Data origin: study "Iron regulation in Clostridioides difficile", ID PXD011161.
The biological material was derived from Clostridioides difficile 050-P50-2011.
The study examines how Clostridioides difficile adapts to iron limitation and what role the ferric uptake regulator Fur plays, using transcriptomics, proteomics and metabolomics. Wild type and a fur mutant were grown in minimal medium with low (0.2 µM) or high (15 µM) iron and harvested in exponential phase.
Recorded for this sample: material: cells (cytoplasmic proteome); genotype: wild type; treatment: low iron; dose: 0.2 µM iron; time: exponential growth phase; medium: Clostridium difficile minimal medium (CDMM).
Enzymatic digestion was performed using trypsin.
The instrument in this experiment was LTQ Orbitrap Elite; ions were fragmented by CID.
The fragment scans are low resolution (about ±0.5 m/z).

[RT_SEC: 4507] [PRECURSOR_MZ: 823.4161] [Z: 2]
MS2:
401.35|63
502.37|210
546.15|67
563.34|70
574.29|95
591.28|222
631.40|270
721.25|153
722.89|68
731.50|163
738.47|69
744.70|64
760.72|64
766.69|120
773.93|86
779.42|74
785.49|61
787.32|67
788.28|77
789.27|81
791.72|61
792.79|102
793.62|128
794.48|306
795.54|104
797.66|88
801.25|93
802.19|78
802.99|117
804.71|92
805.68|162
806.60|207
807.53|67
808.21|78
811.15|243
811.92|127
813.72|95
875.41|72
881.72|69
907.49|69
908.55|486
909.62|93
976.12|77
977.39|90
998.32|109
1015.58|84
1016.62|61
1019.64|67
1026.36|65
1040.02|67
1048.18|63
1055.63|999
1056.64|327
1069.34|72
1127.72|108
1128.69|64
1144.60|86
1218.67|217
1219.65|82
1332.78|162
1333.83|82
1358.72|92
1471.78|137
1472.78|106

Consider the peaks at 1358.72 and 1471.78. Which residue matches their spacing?
A difference of 113.06 is observed; it matches leucine or isoleucine (L/I), residue mass 113.08.

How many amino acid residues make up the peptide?
It contains 13 residues.

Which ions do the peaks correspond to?
y3 401.35
y4 502.37
y5 631.40
y6 794.48
y7 908.55
y8 1055.63
y9 1218.67
y10 1332.78
y11²⁺ 731.50
b5 591.28
b6 738.47
b8 1015.58
b9 1144.60
b11 1358.72
b12 1471.78
b5-NH3 574.29
a5 563.34
y6 M+1 795.54
y7 M+1 909.62
b8 M+1 1016.62
y8 M+1 1056.64
y9 M+1 1219.65
y10 M+1 1333.83
b12 M+1 1472.78

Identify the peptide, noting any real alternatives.
ALENYFNYETLIR (secure)

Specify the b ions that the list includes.
b5, b6, b8, b9, b11 and b12.

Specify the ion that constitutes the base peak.
m/z 1055.63: y8, the last 8 residues (FNYETLIR), charge 1+.

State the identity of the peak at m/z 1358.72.
m/z 1358.72 represents b11, namely the first 11 residues (ALENYFNYETL), charge 1+.